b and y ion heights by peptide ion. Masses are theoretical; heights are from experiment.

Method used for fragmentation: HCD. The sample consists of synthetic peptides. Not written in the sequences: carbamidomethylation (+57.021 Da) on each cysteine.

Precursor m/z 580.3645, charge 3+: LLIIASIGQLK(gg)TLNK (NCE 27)
147.11	150	y(1)
227.18	999	b(2)
261.16	320	y(2)
340.26	190	b(3)
475.29	150	y(4)
564.84	120	y(9)(2+)
608.36	190	y(10)(2+)
643.88	599	y(11)(2+)
700.42	609	y(12)(2+)
717.43	220	y(5)
756.96	929	y(13)(2+)
813.50	110	y(14)(2+)
830.51	130	y(6)
1015.59	390	y(8)
1128.67	120	y(9)
1215.71	100	y(10)
1286.74	150	y(11)

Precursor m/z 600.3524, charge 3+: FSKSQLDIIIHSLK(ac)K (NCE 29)
147.11	90	y(1)
235.11	80	b(2)
317.22	210	y(2)
327.70	310	y(5)(2+)
363.20	60	b(3)
384.24	200	y(6)(2+)
403.71	90	b(7)(2+)
430.30	200	y(3)
440.78	60	y(7)(2+)
460.25	60	b(8)(2+)
497.33	300	y(8)(2+)
517.33	400	y(4)
554.84	70	y(9)(2+)
654.39	689	y(5)
675.41	100	y(11)(2+)
685.38	70	b(12)(2+)
691.38	50	b(6)
718.93	999	y(12)(2+)
767.48	450	y(6)
782.97	380	y(13)(2+)
806.40	330	b(7)
826.49	240	y(14)(2+)
826.97	220	b(14)(2+)
880.56	210	y(7)
919.49	420	b(8)
1032.57	260	b(9)

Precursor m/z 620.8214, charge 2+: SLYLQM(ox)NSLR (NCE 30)
175.12	150	y(1)
201.12	689	b(2)
288.20	70	y(2)
364.19	679	b(3)
375.24	110	y(3)
382.69	200	y(6)(2+)
439.23	230	y(7)(2+)
477.27	70	b(4)
489.28	240	y(4)
520.76	440	y(8)(2+)
636.31	490	y(5)
764.37	999	y(6)
877.46	669	y(7)
1040.52	500	y(8)

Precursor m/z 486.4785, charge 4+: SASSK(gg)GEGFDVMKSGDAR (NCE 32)
159.08	500	b(2)
175.12	110	y(1)
246.11	40	b(3)
246.16	999	y(2)
317.17	90	y(6)(2+)
361.18	40	y(3)
382.69	130	y(7)(2+)
418.20	140	y(4)
432.22	140	y(8)(2+)
489.74	210	y(9)(2+)
505.24	589	y(5)
537.59	80	y(14)(3+)
563.27	100	y(10)(2+)
566.60	60	y(15)(3+)
575.28	80	b(5)
591.78	350	y(11)(2+)
595.61	80	y(16)(3+)
619.29	30	y(17)(3+)
633.33	480	y(6)
656.30	120	y(12)(2+)
684.81	779	y(13)(2+)
764.37	330	y(7)
805.88	60	y(14)(2+)
863.44	80	y(8)
978.47	100	y(9)
1182.56	30	y(11)

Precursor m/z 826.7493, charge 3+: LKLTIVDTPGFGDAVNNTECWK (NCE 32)
147.11	190	y(1)
242.19	160	b(2)
333.19	280	y(2)
355.27	70	b(3)
456.32	140	b(4)
476.20	70	y(7)(2+)
493.22	480	y(3)
569.40	120	b(5)
622.27	270	y(4)
668.47	140	b(6)
679.37	50	b(13)(2+)
723.31	340	y(5)
783.50	110	b(7)
797.85	160	y(14)(2+)
837.36	350	y(6)
884.55	260	b(8)
951.40	999	y(7)
1038.62	140	b(10)
1050.47	350	y(8)
1121.50	130	y(9)
1185.69	40	b(11)
1236.53	80	y(10)
1242.71	30	b(12)
1293.55	190	y(11)
1357.74	50	b(13)
1428.77	60	b(14)
1440.62	30	y(12)
1497.64	40	y(13)